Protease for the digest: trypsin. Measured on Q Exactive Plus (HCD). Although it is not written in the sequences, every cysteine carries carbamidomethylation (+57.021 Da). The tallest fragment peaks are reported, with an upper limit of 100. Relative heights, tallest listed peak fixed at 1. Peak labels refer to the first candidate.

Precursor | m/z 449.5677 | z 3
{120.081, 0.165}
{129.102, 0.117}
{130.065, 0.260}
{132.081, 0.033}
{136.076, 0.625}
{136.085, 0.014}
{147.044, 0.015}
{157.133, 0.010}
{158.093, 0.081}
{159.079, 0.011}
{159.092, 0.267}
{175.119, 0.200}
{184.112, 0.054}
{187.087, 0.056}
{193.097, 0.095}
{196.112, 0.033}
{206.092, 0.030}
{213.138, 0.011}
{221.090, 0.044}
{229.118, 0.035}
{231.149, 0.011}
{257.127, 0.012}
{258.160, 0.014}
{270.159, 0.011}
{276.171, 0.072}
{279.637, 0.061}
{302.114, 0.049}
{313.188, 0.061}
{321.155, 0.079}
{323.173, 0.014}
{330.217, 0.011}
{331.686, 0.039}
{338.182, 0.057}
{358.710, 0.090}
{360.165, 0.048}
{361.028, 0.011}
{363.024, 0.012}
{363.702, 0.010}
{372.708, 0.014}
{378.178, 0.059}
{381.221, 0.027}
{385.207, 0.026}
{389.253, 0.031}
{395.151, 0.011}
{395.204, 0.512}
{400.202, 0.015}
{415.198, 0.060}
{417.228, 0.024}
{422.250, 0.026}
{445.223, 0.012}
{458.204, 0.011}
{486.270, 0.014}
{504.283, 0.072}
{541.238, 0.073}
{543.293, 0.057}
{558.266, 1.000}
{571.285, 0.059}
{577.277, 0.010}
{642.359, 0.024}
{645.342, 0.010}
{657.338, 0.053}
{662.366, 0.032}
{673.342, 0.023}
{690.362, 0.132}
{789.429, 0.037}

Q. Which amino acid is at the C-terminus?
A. Arginine, i.e. R.

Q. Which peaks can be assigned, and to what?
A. y1 +R (175.12) | y2 +Y (338.18) | y3 +G (395.20) | y4 +Y (558.27) | y4^2 (279.64) | y5 +V (657.34) | b2 +FK (276.17) | b3 +L (389.25) | b4 +D (504.28) | b5 +W (690.36) | b6 +V (789.43) | y1-NH3 (158.09) | y2-NH3 (321.16) | y3-NH3 (378.18) | y4-NH3 (541.24) | b2-H2O (258.16) | b4-H2O (486.27) | a5 (662.37) | int YG-CO (193.10) | int YG (221.09) | int LD (229.12) | int DW (302.11) | int LDW (415.20) | int KLDW (543.29) | Imm-F (120.08) | Imm-Y (136.08) | Imm-W (159.09)

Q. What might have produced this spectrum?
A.
1. FKLDWVYGYR (prob. 0.99)